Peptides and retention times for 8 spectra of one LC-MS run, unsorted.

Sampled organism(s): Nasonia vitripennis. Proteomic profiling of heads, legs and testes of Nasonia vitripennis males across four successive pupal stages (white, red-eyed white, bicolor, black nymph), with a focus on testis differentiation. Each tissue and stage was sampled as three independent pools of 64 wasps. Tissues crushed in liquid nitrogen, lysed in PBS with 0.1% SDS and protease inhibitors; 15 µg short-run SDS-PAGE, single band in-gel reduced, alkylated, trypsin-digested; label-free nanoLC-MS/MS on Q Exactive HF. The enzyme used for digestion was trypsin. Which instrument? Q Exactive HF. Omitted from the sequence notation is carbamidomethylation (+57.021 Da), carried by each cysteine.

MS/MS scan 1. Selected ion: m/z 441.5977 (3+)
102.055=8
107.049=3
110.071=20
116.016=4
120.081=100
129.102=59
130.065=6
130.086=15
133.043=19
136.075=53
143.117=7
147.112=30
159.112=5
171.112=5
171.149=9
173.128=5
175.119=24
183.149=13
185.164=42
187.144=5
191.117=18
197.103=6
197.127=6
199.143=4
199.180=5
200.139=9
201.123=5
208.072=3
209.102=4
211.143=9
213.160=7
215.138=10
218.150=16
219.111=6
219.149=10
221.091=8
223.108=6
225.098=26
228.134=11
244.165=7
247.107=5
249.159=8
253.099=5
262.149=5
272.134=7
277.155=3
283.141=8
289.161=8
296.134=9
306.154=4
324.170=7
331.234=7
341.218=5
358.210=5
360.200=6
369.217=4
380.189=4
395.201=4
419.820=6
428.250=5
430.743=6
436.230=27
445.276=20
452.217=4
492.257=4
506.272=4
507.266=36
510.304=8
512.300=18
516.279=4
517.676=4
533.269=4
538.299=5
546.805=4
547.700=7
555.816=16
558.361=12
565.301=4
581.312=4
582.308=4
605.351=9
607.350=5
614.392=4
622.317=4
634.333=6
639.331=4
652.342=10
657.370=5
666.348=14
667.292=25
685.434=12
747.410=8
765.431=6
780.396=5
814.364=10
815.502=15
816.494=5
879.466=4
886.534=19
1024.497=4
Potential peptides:
#1 LVSHAGSLINLAK, near certain
Explained peaks: imm(H) (110.071) | y1-H2O+ (129.102) | y1-NH3+ (130.086) | y1+ (147.112) | a2+ (185.164) | y2-H2O+ (200.139) | y2-NH3+ (201.123) | b2+ (213.160) | y2+ (218.150) | int. SHA (296.134) | y3+ (331.234) | int. LIN (341.218) | int. VSHA (395.201) | y4-NH3+ (428.250) | y4+ (445.276) | y10++ (512.300) | y11++ (555.816) | y5+ (558.361) | y12++ (605.351) | b7-H2O+ (634.333) | b7+ (652.342) | b8-H2O+ (747.410) | b8+ (765.431) | y8+ (815.502) | y9+ (886.534)
Probably mixed in: NGKPLFCAFNR, 3+, precursor 441.89. Ions: y1+ (175.119) | y2+ (289.161) | y3+ (436.230) | y4+ (507.266) | b5+ (510.304) | b6+ (657.370) | y6+ (814.364) | y8+ (1024.497)
Recorded at 44.6 min

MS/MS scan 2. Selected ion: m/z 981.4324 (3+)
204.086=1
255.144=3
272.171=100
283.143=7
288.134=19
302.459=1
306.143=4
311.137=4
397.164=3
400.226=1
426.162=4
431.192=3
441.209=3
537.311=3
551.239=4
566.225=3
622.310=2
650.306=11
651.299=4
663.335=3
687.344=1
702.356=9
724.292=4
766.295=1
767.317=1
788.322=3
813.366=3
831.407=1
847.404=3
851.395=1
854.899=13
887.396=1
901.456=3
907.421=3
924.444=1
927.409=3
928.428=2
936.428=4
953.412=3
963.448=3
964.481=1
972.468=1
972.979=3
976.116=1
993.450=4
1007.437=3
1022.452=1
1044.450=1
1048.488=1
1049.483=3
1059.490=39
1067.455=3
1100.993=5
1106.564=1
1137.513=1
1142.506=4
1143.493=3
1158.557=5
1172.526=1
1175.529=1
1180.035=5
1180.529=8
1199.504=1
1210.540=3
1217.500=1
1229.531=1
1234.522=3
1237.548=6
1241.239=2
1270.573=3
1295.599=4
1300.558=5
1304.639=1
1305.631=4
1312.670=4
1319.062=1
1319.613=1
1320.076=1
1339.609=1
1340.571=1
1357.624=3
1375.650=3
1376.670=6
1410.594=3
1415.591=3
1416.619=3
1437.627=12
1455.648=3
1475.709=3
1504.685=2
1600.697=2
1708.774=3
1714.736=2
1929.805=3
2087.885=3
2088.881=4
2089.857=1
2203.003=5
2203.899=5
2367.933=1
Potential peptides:
#1 GTFYDGTSQNYPGVCHVPMEPAFDPR, near certain
Explained peaks: y2-NH3+ (255.144) | y2+ (272.171) | int. FY-CO (283.143) | b3-H2O+ (288.134) | b3+ (306.143) | int. FY (311.137) | int. VCH (397.164) | int. FYD (426.162) | int. PAFD (431.192) | int. PGVCH (551.239) | b5-H2O+ (566.225) | int. PGVCHV (650.306) | y6+ (702.356) | b7-H2O+ (724.292) | y7+ (831.407) | y15++ (854.899) | y16-H2O++ (927.409) | y16++ (936.428) | y17++ (993.450) | y18-H2O++ (1048.488) | y9+ (1059.490) | y19++ (1100.993) | y20-H2O++ (1142.506) | y10+ (1158.557) | y21++ (1180.035) | y21++ isotope (1180.529) | y22++ (1237.548) | y11+ (1295.599) | y23++ (1319.062) | y12-H2O+ (1437.627) | y12+ (1455.648) | y15+ (1708.774)
Recorded at 71.4 min

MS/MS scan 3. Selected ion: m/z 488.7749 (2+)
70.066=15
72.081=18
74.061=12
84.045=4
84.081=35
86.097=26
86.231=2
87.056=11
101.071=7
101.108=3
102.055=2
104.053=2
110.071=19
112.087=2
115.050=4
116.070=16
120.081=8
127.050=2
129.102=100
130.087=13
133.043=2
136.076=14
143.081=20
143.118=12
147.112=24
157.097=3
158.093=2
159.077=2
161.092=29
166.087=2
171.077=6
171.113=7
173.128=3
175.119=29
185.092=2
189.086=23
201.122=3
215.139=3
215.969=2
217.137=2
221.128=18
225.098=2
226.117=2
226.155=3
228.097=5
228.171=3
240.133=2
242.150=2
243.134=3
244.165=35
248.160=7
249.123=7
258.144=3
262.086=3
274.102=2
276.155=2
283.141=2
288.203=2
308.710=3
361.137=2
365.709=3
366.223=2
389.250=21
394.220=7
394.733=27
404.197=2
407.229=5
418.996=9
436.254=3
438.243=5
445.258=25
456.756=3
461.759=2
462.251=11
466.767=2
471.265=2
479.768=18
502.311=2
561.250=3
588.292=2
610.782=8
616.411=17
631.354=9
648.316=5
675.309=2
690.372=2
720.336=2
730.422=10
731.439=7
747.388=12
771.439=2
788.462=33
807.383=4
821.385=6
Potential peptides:
#1 STGDKVTIR, near certain
Explained peaks: imm(V) (72.081) | imm(T) (74.061) | imm(K-NH3) (84.081) | imm(L/I) (86.097) | imm(K) (101.108) | imm(R-NH3) (112.087) | y1-NH3+ (158.093) | a2+ (161.092) | b2-H2O+ (171.077) | y1+ (175.119) | b2+ (189.086) | b3-H2O+ (228.097) | int. TGD (274.102) | y2+ (288.203) | y5++ (308.710) | b4+ (361.137) | y6++ (366.223) | y3+ (389.250) | y7++ (394.733) | y8-H2O++ (436.254) | y8++ (445.258) | precursor-H2O++ (479.768) | b6+ (588.292) | y5+ (616.411) | y6+ (731.439) | y7-NH3+ (771.439) | y7+ (788.462)
Recorded at 13.5 min

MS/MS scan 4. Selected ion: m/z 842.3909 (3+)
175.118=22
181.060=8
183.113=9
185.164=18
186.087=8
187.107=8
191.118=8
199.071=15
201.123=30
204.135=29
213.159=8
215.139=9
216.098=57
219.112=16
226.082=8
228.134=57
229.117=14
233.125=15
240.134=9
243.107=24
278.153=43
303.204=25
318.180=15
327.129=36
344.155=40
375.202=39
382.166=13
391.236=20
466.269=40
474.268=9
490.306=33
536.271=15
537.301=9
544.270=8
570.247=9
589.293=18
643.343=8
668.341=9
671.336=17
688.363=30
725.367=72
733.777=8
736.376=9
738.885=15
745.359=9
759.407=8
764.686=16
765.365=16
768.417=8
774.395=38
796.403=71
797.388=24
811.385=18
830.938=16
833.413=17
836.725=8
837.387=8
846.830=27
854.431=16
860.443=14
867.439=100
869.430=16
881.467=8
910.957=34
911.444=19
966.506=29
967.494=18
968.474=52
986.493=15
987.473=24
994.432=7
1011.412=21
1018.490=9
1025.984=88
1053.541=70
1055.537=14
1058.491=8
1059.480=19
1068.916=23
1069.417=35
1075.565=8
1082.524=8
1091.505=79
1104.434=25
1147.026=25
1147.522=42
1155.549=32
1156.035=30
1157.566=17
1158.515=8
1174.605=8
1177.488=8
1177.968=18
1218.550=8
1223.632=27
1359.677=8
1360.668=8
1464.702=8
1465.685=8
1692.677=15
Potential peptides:
#1 TNQMDDCIAQLDRDLMDVLMK, near certain
Explained peaks: b2-NH3+ (199.071) | b2+ (216.098) | y2+ (278.153) | b3-NH3+ (327.129) | b3+ (344.155) | y3+ (391.236) | y4+ (490.306) | y6+ (736.376) | y12++ (738.885) | y13++ (774.395) | y14++ (830.938) | precursor-NH3+++ (836.725) | y15++ (910.957) | y16++ (968.474) | y17++ (1025.984) | y18++ (1091.505) | y19-NH3++ (1147.026) | y19-NH3++ isotope (1147.522) | y19++ (1155.549)
Probably mixed in: LNFVDVATGSLGQGLSVAAGMAYVGK, 3+, precursor 842.44. Ions: y2+ (204.135) | b2+ (228.134) | y3+ (303.204) | b3+ (375.202) | y4+ (466.269) | b4+ (474.268) | y5+ (537.301) | y6+ (668.341) | b6+ (688.363) | y7+ (725.367) | b7+ (759.407) | y8+ (796.403) | y9+ (867.439) | y10+ (966.506) | y11+ (1053.541) | b12+ (1174.605)
Recorded at 89.7 min

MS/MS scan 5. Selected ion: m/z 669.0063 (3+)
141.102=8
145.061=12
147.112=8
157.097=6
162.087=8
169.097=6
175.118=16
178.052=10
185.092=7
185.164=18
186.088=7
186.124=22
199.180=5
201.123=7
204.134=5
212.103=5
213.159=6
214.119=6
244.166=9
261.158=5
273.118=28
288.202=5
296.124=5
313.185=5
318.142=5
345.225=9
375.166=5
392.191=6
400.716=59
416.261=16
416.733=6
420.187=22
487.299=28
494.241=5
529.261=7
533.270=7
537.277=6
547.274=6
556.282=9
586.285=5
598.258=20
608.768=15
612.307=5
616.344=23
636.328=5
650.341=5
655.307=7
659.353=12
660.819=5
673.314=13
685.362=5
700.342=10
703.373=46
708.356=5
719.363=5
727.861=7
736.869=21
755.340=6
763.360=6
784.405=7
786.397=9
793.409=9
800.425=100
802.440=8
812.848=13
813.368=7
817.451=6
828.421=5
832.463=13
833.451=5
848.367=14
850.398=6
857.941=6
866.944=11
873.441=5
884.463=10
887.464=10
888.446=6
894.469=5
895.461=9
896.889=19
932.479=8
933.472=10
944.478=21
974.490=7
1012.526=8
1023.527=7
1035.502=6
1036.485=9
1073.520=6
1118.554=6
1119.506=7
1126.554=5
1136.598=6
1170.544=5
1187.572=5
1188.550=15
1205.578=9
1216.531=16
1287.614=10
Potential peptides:
#1 SGQFIGKVDEGSPSEAAGLR, near certain
Explained peaks: b2+ (145.061) | int. SP-CO (157.097) | y1+ (175.118) | int. SP (185.092) | int. GQ (186.088) | int. GK (186.124) | int. FI (261.158) | b3+ (273.118) | y2+ (288.202) | int. AAGL (313.185) | y3+ (345.225) | a4+ (392.191) | y8++ (400.716) | y4+ (416.261) | b4+ (420.187) | y5+ (487.299) | b5+ (533.270) | y6+ (616.344) | y7-H2O+ (685.362) | y7+ (703.373) | y14++ (708.356) | y15-H2O++ (727.861) | y15++ (736.869) | y16-H2O++ (784.405) | y16++ (793.409) | y8+ (800.425) | b8+ (817.451) | b18-H2O++ (850.398) | y17-H2O++ (857.941) | y17++ (866.944) | y9+ (887.464) | b9+ (932.479) | y10+ (944.478) | y11+ (1073.520) | b11+ (1118.554) | y12-H2O+ (1170.544) | b12-H2O+ (1187.572) | y12+ (1188.550) | b12+ (1205.578) | y13+ (1287.614)
Recorded at 45.5 min

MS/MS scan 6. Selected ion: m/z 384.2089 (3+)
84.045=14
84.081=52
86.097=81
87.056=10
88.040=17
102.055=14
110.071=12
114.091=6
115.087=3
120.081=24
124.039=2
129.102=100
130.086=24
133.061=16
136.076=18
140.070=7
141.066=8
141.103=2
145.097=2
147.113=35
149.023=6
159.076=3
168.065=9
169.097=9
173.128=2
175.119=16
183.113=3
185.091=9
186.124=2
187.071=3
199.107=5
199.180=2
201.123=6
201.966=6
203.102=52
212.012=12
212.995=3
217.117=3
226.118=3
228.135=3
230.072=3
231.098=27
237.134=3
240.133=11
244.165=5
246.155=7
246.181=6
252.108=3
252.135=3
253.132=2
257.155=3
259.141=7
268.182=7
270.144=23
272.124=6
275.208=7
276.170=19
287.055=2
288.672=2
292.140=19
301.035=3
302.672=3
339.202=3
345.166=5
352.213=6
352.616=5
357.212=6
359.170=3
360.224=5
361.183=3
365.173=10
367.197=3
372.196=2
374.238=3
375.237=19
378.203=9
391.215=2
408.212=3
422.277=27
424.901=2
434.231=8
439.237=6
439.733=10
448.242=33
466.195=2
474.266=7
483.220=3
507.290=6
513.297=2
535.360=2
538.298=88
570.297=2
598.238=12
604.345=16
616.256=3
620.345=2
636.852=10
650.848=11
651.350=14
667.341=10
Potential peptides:
#1 EKNEDIFKK, near certain
Explained peaks: imm(E-H2O) (84.045) | imm(K-NH3) (84.081) | imm(L/I) (86.097) | imm(N) (87.056) | imm(D) (88.040) | a1+ (102.055) | imm(F) (120.081) | y1-H2O+ (129.102) | y1-NH3+ (130.086) | y1+ (147.113) | b2-H2O+ (240.133) | y4++ (268.182) | y2+ (275.208) | b6++ (365.173) | precursor-H2O+++ (378.203) | y3+ (422.277) | b4-H2O+ (483.220) | y4+ (535.360) | b5-H2O+ (598.238) | b5+ (616.256)
Recorded at 15.1 min

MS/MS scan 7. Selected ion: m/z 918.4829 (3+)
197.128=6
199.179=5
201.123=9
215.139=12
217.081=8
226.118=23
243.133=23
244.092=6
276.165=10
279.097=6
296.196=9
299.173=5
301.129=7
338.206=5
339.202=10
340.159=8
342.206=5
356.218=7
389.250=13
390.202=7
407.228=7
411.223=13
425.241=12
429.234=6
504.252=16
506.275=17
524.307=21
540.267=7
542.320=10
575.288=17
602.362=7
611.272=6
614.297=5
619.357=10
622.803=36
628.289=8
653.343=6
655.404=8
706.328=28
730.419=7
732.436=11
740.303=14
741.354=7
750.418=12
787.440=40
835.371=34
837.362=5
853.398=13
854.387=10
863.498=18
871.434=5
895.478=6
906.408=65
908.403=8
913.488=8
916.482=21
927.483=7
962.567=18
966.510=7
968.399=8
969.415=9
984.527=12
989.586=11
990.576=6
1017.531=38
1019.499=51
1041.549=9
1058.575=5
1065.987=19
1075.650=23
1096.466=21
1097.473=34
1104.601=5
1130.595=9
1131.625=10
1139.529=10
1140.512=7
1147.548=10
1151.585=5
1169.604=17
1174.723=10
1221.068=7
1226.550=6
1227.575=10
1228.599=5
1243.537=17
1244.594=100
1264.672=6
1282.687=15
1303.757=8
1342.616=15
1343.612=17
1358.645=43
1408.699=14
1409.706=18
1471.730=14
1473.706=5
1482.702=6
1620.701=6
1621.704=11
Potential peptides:
#1 ELISVLEEAGQIINPQLAEMANSQR, very likely
Explained peaks: int. IS (201.123) | a2+ (215.139) | int. PQ (226.118) | b2+ (243.133) | int. GQI (299.173) | b3-H2O+ (338.206) | int. PQL (339.202) | int. NPQ (340.159) | b3+ (356.218) | b4-H2O+ (425.241) | int. SVLE (429.234) | y4+ (504.252) | b5-H2O+ (524.307) | b5+ (542.320) | y5+ (575.288) | y11-NH3++ (614.297) | y11++ (622.803) | b6+ (655.404) | y6+ (706.328) | y7+ (835.371) | b8-H2O+ (895.478) | y8+ (906.408) | b8+ (913.488) | b9-H2O+ (966.510) | b9+ (984.527) | y9+ (1019.499) | b10+ (1041.549) | y10+ (1147.548) | b11-H2O+ (1151.585) | b11+ (1169.604) | y11-NH3+ (1227.575) | y11+ (1244.594) | b12-H2O+ (1264.672) | b12+ (1282.687) | y12+ (1358.645) | y13+ (1471.730)
Probably mixed in: HYFYELDQFVYDITEGQNVITR, 3+, precursor 917.44. Ions: y2+ (276.165) | b2+ (301.129) | y3+ (389.250) | y5+ (602.362) | y6+ (730.419) | b5+ (740.303) | y7+ (787.440) | y8+ (916.482) | y9+ (1017.531) | b8+ (1096.466) | b9+ (1243.537) | b10+ (1342.616) | y12+ (1408.699) | b12+ (1620.701)
Recorded at 89.8 min

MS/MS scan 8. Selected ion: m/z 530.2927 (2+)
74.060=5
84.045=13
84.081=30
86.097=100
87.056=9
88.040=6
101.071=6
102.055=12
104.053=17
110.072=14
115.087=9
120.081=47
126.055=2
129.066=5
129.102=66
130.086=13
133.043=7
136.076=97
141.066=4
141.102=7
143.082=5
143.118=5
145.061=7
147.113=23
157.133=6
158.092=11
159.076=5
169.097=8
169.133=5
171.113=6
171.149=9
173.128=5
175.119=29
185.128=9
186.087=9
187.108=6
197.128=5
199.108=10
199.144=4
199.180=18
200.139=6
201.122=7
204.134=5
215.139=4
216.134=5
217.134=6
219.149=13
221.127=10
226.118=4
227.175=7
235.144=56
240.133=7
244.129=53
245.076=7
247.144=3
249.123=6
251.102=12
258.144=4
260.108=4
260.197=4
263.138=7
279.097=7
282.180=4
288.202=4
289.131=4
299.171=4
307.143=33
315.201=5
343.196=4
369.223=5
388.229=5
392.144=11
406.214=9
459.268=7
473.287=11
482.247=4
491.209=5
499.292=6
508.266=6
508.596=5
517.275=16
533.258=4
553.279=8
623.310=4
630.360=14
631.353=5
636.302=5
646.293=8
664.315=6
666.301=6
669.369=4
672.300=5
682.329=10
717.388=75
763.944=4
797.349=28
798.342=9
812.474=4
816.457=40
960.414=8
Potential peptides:
#1 SGVVSIENVR, near certain
Explained peaks: imm(E-H2O) (84.045) | imm(L/I) (86.097) | imm(N) (87.056) | imm(E) (102.055) | b2+ (145.061) | y1-NH3+ (158.092) | y1+ (175.119) | a3+ (216.134) | b3-H2O+ (226.118) | b3+ (244.129) | a4+ (315.201) | b4+ (343.196) | y3+ (388.229) | y4+ (517.275) | y5+ (630.360) | y6+ (717.388) | y7+ (816.457)
Recorded at 40.8 min